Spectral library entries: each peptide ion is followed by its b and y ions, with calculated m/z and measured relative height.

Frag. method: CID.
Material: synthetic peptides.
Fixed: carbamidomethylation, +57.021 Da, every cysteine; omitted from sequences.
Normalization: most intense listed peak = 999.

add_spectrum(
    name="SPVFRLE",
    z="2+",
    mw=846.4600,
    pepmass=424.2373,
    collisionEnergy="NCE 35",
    mass=[148.06, 185.09, 261.14, 284.16, 294.17, 332.19, 350.71, 380.72, 417.25, 431.23, 564.31, 587.33, 663.38, 700.41, 760.44],
    height=[50, 400, 50, 240, 10, 629, 60, 979, 220, 20, 969, 90, 999, 120, 20],
    ion=["y1", "b2", "y2", "b3", "b5²⁺", "y5²⁺", "b6²⁺", "y6²⁺", "y3", "b4", "y4", "b5", "y5", "b6", "y6"]
)

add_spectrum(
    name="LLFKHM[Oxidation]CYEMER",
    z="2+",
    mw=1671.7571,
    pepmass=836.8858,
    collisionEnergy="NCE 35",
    mass=[304.16, 374.24, 435.20, 473.74, 502.34, 517.69, 555.27, 564.24, 586.22, 619.79, 639.40, 650.27, 723.80, 727.31, 749.83, 780.34, 786.43, 887.34, 946.46, 1034.37, 1109.53, 1171.43, 1238.57, 1299.53, 1369.61, 1446.60, 1498.65],
    height=[10, 80, 110, 40, 120, 70, 20, 90, 230, 30, 30, 240, 519, 80, 30, 80, 70, 180, 20, 340, 60, 999, 70, 40, 20, 40, 70],
    ion=["y2", "b3", "y3", "b7²⁺", "b4", "y7²⁺", "b8²⁺", "y4", "y8²⁺", "b9²⁺", "b5", "y9²⁺", "y10²⁺", "y5", "b11²⁺", "y11²⁺", "b6", "y6", "b7", "y7", "b8", "y8", "b9", "y9", "b10", "y10", "b11"]
)

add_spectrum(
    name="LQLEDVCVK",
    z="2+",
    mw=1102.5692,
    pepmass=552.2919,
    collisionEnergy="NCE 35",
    mass=[242.15, 355.23, 406.21, 484.28, 495.75, 505.28, 599.30, 620.31, 698.37, 749.35, 862.43, 957.47],
    height=[330, 90, 60, 30, 60, 50, 30, 90, 20, 270, 999, 30],
    ion=["b2", "b3", "y3", "b4", "y8²⁺", "y4", "b5", "y5", "b6", "y6", "y7", "b8"]
)

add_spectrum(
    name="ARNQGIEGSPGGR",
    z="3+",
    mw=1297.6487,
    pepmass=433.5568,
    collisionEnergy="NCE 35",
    mass=[193.61, 228.15, 232.14, 237.13, 264.14, 265.64, 289.16, 320.68, 330.16, 342.19, 385.20, 386.21, 386.70, 413.71, 415.21, 457.23, 470.25, 473.25, 505.75, 527.27, 530.27, 640.35, 659.31, 769.40, 826.42, 913.45],
    height=[290, 40, 10, 50, 60, 40, 150, 689, 170, 10, 769, 999, 180, 210, 30, 689, 50, 150, 40, 220, 709, 380, 699, 70, 20, 60],
    ion=["y4²⁺", "b2", "y2", "y5²⁺", "b5²⁺", "y6²⁺", "y3", "b6²⁺", "y7²⁺", "b3", "b7²⁺", "y4", "y8²⁺", "b8²⁺", "y9²⁺", "b9²⁺", "b4", "y5", "b10²⁺", "b5", "y6", "b6", "y7", "b7", "b8", "b9"]
)

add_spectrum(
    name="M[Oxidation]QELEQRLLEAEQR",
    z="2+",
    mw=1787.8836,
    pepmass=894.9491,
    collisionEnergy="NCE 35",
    mass=[276.10, 303.18, 405.14, 432.22, 503.26, 507.79, 518.23, 522.76, 571.82, 632.30, 636.34, 643.82, 647.27, 679.34, 692.88, 743.86, 745.38, 757.40, 775.33, 807.89, 821.43, 858.47, 931.43, 1014.57, 1044.51, 1142.63, 1157.60, 1271.67, 1286.64, 1357.68, 1486.72, 1614.78],
    height=[36, 678, 71, 18, 999, 18, 54, 36, 820, 178, 89, 36, 89, 89, 660, 54, 143, 143, 36, 125, 196, 321, 71, 18, 71, 232, 54, 36, 696, 54, 535, 143],
    ion=["b2", "y2", "b3", "y3", "y4", "y8²⁺", "b4", "b8²⁺", "y9²⁺", "y5", "y10²⁺", "b10²⁺", "b5", "b11²⁺", "y11²⁺", "b12²⁺", "y6", "y12²⁺", "b6", "b13²⁺", "y13²⁺", "y7", "b7", "y8", "b8", "y9", "b9", "y10", "b10", "b11", "b12", "b13"]
)

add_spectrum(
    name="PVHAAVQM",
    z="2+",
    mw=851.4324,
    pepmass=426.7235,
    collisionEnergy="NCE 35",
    mass=[150.06, 197.13, 238.63, 278.12, 288.17, 334.19, 352.20, 377.19, 378.20, 405.22, 448.22, 476.26, 519.26, 575.33, 656.32, 703.39],
    height=[250, 10, 20, 220, 110, 50, 999, 110, 10, 210, 30, 230, 30, 589, 20, 699],
    ion=["y1", "b2", "b5²⁺", "y2", "b6²⁺", "b3", "b7²⁺", "y3", "y7²⁺", "b4", "y4", "b5", "y5", "b6", "y6", "b7"]
)

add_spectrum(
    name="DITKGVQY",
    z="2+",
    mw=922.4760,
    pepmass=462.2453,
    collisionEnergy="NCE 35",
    mass=[182.08, 229.12, 310.14, 330.17, 371.71, 404.73, 409.21, 515.28, 594.32, 614.35, 695.37, 742.41],
    height=[400, 390, 190, 70, 130, 10, 20, 20, 80, 230, 999, 769],
    ion=["y1", "b2", "y2", "b3", "b7²⁺", "y7²⁺", "y3", "b5", "y5", "b6", "y6", "b7"]
)

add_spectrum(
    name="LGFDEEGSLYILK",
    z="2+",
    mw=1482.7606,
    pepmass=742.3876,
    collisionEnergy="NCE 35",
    mass=[260.20, 318.18, 373.28, 433.21, 526.29, 536.34, 562.25, 583.80, 649.43, 657.33, 685.85, 691.29, 736.46, 793.48, 835.35, 922.52, 948.43, 1051.57, 1111.49, 1166.59, 1224.58, 1313.66, 1337.66, 1370.68],
    height=[130, 40, 140, 210, 30, 370, 110, 20, 160, 350, 60, 200, 120, 999, 50, 699, 130, 450, 140, 450, 210, 50, 130, 90],
    ion=["y2", "b3", "y3", "b4", "y9²⁺", "y4", "b5", "y10²⁺", "y5", "y11²⁺", "y12²⁺", "b6", "y6", "y7", "b8", "y8", "b9", "y9", "b10", "y10", "b11", "y11", "b12", "y12"]
)

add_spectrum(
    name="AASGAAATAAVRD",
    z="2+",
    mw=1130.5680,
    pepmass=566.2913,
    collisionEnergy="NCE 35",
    mass=[287.14, 290.15, 358.17, 389.21, 429.21, 460.25, 495.25, 500.25, 531.29, 601.29, 632.34, 672.33, 703.37, 743.37, 774.41, 842.44, 845.45, 902.47, 989.50],
    height=[20, 150, 90, 130, 150, 220, 100, 999, 210, 90, 250, 100, 280, 80, 220, 110, 30, 30, 20],
    ion=["b4", "y2", "b5", "y3", "b6", "y4", "y11²⁺", "b7", "y5", "b8", "y6", "b9", "y7", "b10", "y8", "b11", "y9", "y10", "y11"]
)

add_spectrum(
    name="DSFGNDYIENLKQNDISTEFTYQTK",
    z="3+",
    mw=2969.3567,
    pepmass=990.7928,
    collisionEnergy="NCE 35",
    mass=[376.22, 407.16, 521.20, 539.28, 552.76, 636.23, 640.33, 762.85, 787.40, 799.29, 819.87, 851.92, 877.39, 908.46, 912.37, 916.44, 933.93, 965.48, 977.44, 1017.49, 1027.97, 1030.00, 1041.42, 1086.54, 1092.49, 1104.52, 1155.46, 1166.02, 1168.08, 1216.55, 1217.60, 1225.59, 1268.54, 1282.61, 1298.08, 1311.12, 1332.63, 1362.11, 1384.66, 1396.64, 1412.63, 1446.67, 1524.70, 1574.73, 1753.77, 1866.85],
    height=[40, 10, 30, 120, 20, 50, 180, 40, 430, 80, 30, 549, 330, 100, 180, 320, 370, 390, 50, 270, 30, 579, 80, 390, 100, 999, 50, 30, 390, 110, 290, 260, 160, 240, 50, 639, 110, 80, 60, 40, 30, 40, 10, 20, 10, 10],
    ion=["y3", "b4", "b5", "y4", "y9²⁺", "b6", "y5", "b13²⁺", "y6", "b7", "b14²⁺", "y14²⁺", "b15²⁺", "y15²⁺", "b8", "y7", "b16²⁺", "y16²⁺", "b17²⁺", "y8", "b18²⁺", "y17²⁺", "b9", "y18²⁺", "b19²⁺", "y9", "b10", "b20²⁺", "y19²⁺", "b21²⁺", "y10", "y20²⁺", "b11", "y21²⁺", "b22²⁺", "y22²⁺", "y11", "b23²⁺", "y23²⁺", "b12", "b24²⁺", "y12", "b13", "y13", "b15", "b16"]
)

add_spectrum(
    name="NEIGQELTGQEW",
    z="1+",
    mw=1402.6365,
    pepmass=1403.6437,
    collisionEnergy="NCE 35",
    mass=[462.20, 519.22, 542.26, 620.27, 671.30, 733.35, 784.38, 862.39, 885.43, 942.45, 990.45, 1047.47, 1070.51, 1160.56, 1199.55, 1289.60],
    height=[20, 20, 30, 100, 110, 220, 140, 60, 230, 120, 60, 300, 380, 300, 999, 60],
    ion=["y3", "y4", "b5", "y5", "b6", "y6", "b7", "y7", "b8", "b9", "y8", "y9", "b10", "y10", "b11", "y11"]
)

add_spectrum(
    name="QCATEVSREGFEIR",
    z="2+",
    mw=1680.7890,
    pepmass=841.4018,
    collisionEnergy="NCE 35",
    mass=[288.20, 289.10, 360.13, 417.25, 453.74, 461.18, 466.72, 497.26, 531.24, 546.79, 559.75, 564.31, 590.22, 611.31, 621.34, 633.28, 661.84, 689.29, 697.36, 750.38, 754.35, 776.32, 777.37, 906.48, 932.43, 993.51, 1061.47, 1092.58, 1118.49, 1221.62, 1265.56, 1322.67, 1393.71, 1394.60, 1507.68],
    height=[829, 190, 50, 60, 30, 30, 50, 70, 30, 170, 20, 60, 80, 70, 679, 90, 110, 110, 280, 230, 80, 80, 440, 40, 70, 60, 350, 130, 20, 30, 40, 20, 10, 999, 250],
    ion=["y2", "b2", "b3", "y3", "y7²⁺", "b4", "b8²⁺", "y8²⁺", "b9²⁺", "y9²⁺", "b10²⁺", "y4", "b5", "y10²⁺", "y5", "b11²⁺", "y11²⁺", "b6", "y12²⁺", "y6", "b13²⁺", "b7", "y13²⁺", "y7", "b8", "y8", "b9", "y9", "b10", "y10", "b11", "y11", "y12", "b12", "b13"]
)